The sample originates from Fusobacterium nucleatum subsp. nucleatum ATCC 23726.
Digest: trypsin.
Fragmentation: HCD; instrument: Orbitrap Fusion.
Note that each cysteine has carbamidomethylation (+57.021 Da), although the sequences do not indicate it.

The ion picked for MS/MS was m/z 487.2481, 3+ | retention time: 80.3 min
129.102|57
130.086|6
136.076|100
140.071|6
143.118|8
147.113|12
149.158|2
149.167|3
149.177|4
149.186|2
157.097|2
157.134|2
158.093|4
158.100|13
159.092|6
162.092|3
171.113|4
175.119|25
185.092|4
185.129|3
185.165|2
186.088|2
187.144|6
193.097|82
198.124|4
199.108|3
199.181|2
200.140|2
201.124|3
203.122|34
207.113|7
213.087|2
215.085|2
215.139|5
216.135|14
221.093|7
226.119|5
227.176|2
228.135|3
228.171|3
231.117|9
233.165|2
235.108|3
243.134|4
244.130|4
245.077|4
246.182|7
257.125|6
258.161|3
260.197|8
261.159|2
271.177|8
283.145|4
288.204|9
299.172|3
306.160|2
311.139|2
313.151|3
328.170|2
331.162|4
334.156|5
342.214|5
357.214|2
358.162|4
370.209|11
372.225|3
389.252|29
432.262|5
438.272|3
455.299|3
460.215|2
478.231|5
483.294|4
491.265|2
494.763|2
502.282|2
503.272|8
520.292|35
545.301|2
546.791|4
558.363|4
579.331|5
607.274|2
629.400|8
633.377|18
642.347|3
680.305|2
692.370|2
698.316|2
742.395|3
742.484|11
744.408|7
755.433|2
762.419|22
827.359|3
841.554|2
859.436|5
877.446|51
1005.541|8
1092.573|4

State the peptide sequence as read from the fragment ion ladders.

The precursor appears at m/z 487.2481 with charge 3+; its neutral mass is 1458.722 Da.

y ions read from the C-terminal end; the starting point is water plus a proton (19.018):
y1 175.119: +156.101 = R
y2 288.204: +113.085 = L/I
y3 389.252: +101.048 = T
y4 520.292: +131.040 = M
y5 633.377: +113.085 = L/I
y6 762.419: +129.042 = E
y7 877.446: +115.027 = D
y8 1005.541: +128.095 = K
y9 1092.573: +87.032 = S
How far from the last y ion to MH+? 367.16 = a gap of unknown composition

b series, read from the N-terminus, starting from a proton (1.007):
b2 221.093: +220.086 = possibly G + Y (order not shown)
b? 698.316: +477.223 = a gap of unknown composition
b? 827.359: +129.043 = E

Joining the ladders at b 221.093 and y 1092.573: 147.07 = F

These singly charged ions give only part of the sequence: <220.086>FSKDELMTLR. Mass does not tell L from I, so L stands for either.

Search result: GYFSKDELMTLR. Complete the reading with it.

GY weighs 220.085, for the gap of 220.086.
The peptide's calculated mass is 1458.718 Da.

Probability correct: 0.99
Peak assignments: 136.08 [immonium Y]; 193.10 [a2]; 877.45 [y7]; 520.29 [y4]; 389.25 [y3]; 175.12 [y1]; 762.42 [y6]; 633.38 [y5]; 216.14 [SK internal]; 288.20 [y2]; 503.27 [y8++]; 271.18 [y2-NH3]; 1005.54 [y8]; 221.09 [b2]; 207.11 [FS-CO internal]; 744.41 [y6-H2O]; 187.14 [TL-CO internal]; 215.14 [TL internal]; 478.23 [FSKD internal]; 859.44 [y7-H2O]; 358.16 [DEL internal]; 158.09 [y1-NH3]; 244.13 [KD internal]; 1092.57 [y9]; 245.08 [DE internal]; 283.15 [b5-H2O++]; 243.13 [EL internal]; 198.12 [SK-H2O internal]; 546.79 [y9++]; 331.16 [SKD internal]; 827.36 [b7]; 235.11 [FS internal]; 372.23 [y3-NH3]; 313.15 [SKD-H2O internal]; 494.76 [y8-NH3++]; 502.28 [y4-H2O]; 311.14 [YF internal]; 680.31 [b6-H2O]; 698.32 [b6]